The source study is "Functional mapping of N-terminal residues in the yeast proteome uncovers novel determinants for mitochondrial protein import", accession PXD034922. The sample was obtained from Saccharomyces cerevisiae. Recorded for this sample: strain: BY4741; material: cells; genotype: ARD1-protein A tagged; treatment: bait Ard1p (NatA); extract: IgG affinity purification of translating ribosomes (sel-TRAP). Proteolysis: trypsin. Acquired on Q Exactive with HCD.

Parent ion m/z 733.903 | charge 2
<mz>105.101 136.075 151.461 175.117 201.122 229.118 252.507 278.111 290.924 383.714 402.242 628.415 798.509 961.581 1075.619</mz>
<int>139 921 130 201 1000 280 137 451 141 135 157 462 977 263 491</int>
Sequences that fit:
* DIYNYGLIILNR, 99%
Mods: none; Matched intensity: 88%; Bond coverage: 7 of 11; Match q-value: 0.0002; Protein's organism: Saccharomyces cerevisiae
Peak identities: 201.12 a2; 798.51 y7; 136.08 immonium Y; 1075.62 y9; 628.42 y5; 278.11 internal-YN; 229.12 b2; 961.58 y8; 175.12 y1; 402.24 y3